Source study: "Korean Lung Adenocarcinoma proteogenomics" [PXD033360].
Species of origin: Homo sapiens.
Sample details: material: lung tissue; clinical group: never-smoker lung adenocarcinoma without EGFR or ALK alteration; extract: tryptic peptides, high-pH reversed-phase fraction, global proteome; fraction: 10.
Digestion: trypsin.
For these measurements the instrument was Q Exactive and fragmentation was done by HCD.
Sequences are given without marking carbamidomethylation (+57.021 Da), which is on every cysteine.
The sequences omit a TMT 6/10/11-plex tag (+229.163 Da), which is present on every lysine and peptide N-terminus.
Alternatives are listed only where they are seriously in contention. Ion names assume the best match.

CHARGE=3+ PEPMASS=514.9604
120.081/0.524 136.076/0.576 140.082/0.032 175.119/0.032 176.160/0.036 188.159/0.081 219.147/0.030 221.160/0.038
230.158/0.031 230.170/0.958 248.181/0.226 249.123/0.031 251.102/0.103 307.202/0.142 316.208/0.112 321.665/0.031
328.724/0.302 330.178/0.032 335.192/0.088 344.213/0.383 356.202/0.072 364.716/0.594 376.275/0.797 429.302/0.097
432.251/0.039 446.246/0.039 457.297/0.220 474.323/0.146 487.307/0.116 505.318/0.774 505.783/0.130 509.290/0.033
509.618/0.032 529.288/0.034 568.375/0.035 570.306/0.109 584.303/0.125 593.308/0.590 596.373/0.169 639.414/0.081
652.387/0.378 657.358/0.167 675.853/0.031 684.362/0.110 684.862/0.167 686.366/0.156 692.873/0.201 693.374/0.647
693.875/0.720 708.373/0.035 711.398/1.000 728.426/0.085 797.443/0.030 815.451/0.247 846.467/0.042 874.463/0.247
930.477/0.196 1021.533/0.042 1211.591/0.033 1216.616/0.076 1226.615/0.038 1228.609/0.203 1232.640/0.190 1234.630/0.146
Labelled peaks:
m/z 376.275: y1
m/z 505.318: y2
m/z 652.387: y3
m/z 815.451: y4
m/z 930.477: y5
m/z 344.213: b1
m/z 457.297: b2
m/z 307.202: b3^2+
m/z 728.426: b4
m/z 364.716: b4^2+
m/z 446.246: b5^2+
m/z 584.303: b7^2+
m/z 487.307: y2-H2O
m/z 797.443: y4-H2O
m/z 596.373: b3-NH3
m/z 711.398: b4-NH3
m/z 356.202: b4-NH3^2+
m/z 874.463: b5-NH3
m/z 1021.533: b6-NH3
m/z 429.302: a2
m/z 509.290: precursor-NH3^3+
m/z 120.081: imm F
m/z 136.076: imm Y
m/z 230.170: cleaved tag
Match: NLRDYFEK
Probability: 99%
Chemical formula: C65[13C]8H113N15[15N]2O19
Precursor error: -0.9 ppm
Cleavages seen: 7 of 7
Source protein: Heterogeneous nuclear ribonucleoprotein A3 (HNRNPA3, P51991)
Protein's organism: Homo sapiens